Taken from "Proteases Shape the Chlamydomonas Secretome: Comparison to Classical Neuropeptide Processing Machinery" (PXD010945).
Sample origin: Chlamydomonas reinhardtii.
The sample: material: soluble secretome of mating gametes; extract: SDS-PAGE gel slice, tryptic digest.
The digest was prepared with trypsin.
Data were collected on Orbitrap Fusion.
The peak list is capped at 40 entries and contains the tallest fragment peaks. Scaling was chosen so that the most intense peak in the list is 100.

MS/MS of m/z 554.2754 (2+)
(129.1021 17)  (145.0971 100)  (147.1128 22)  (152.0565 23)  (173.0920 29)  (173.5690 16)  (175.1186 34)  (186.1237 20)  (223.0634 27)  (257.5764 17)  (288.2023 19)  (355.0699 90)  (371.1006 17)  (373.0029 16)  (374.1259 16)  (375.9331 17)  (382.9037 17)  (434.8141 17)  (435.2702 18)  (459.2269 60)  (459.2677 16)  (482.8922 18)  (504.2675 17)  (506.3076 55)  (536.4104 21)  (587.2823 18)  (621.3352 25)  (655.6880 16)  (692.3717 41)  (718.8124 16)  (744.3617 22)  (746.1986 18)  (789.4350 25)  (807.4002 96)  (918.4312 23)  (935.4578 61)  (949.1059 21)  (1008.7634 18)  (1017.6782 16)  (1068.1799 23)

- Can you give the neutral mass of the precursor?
  The neutral mass is 1106.536 Da, from (m/z − 1.00728) × 2.

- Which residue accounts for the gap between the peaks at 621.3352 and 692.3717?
  Taking the difference yields 71.0365, in agreement with alanine (A), residue mass 71.0371.

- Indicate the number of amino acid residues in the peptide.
  It has 10 residues.

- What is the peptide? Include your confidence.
  TAQDADAFLR
Estimated probability: 99%
Lower-ranked matches: nothing close

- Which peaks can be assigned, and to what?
  a2 (145.0971), b2 (173.0920), y1 (175.1186), y2 (288.2023), y3 (435.2702), y8-H2O++ (459.2269), y4 (506.3076), y5 (621.3352), y6 (692.3717), y7 (807.4002), y8-NH3 (918.4312), y8 (935.4578)